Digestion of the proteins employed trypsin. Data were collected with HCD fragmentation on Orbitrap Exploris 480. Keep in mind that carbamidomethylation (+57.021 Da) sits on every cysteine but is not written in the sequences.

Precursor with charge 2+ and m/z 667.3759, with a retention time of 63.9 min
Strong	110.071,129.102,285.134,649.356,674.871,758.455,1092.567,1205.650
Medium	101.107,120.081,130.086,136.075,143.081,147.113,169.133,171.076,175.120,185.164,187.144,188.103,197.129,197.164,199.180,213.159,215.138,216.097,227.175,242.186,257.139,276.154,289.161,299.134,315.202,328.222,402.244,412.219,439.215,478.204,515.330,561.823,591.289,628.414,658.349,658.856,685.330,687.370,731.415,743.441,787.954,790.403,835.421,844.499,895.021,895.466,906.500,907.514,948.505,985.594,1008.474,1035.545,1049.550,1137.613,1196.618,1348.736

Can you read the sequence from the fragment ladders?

The precursor appears at m/z 667.3759 with charge 2+; its neutral mass is 1332.737 Da.

y series, read from the C-terminus, beginning at water plus a proton (19.018):
y1 175.120: +156.102 = R
y 289.161: +114.041 = maybe N, or G + G
y 402.244: +113.083 = L/I
y 515.330: +113.086 = L/I
y 628.414: +113.084 = L/I
y 743.441: +115.027 = D
y 906.500: +163.059 = Y
y 1035.545: +129.045 = E
y 1092.567: +57.022 = G
y 1205.650: +113.083 = L/I
From the end of the y ladder to the whole peptide (MH+): 128.09 = K

That gives KLGEYDLLL<114.041>R; these steps do not settle the rest. Leu and Ile weigh the same, so both are written L.

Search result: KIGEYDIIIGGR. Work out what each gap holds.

GG weighs 114.043, for the gap of 114.041.
The whole peptide comes to 1332.740 Da, against 1332.737 measured.

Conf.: confident
Annotated peaks:
175.120: y1
289.161: y3
402.244: y4
515.330: y5
628.414: y6
743.441: y7
906.500: y8
1035.545: y9
1092.567: y10
1205.650: y11
242.186: b2
101.107: a1
658.856: parent-NH3++
136.075: immonium Y
Probable second peptide in the scan: HFTIADPLYEK (2+, m/z 667.34): y1 147.113, y2 276.154, b2 285.134, y3 439.215, y5 649.356, b6 685.330, y7 835.421, b8 895.466, y8 948.505, y9 1049.550, y10 1196.618